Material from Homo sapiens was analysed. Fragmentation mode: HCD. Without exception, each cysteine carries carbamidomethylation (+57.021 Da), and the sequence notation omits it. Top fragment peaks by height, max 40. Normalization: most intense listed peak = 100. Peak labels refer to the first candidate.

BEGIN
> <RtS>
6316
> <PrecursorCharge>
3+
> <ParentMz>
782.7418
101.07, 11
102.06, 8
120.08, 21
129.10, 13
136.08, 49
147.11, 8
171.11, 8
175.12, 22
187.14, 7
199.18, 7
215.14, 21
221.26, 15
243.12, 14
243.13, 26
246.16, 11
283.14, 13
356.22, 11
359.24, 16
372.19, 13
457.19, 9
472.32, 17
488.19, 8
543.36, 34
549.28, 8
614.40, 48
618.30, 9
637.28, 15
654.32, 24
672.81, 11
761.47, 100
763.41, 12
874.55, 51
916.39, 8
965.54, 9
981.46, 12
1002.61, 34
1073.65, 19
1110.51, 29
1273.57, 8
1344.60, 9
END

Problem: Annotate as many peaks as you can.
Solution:
mz,ion
175.12,y1 +R
246.16,y2 +A
359.24,y3 +I
472.32,y4 +L
543.36,y5 +A
614.40,y6 +A
761.47,y7 +F
874.55,y8 +L
1002.61,y9 +Q
1073.65,y10 +A
372.19,b3 +KDQ
654.32,b6 +PAN
981.46,b9 +PTE
1110.51,b10 +E
1273.57,b11 +Y
637.28,b11²⁺
1344.60,b12 +A
672.81,b12²⁺
283.14,int(PAN)
457.19,int(PTEE)
101.07,imm. Q
102.06,imm. E
120.08,imm. F
136.08,imm. Y

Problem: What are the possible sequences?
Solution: KDQPANPTEEYAQLFAALIAR
Match confidence: 0.99
Other candidates: none

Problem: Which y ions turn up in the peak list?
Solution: y1, y2, y3, y4, y5, y6, y7, y8, y9 and y10.

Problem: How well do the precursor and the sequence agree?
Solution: Calculation gives m/z 782.7411, hence an error of +0.9 ppm.

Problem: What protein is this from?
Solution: Mediator of RNA polymerase II transcription subunit 21 (MED21, Q13503), residues 44 to 64.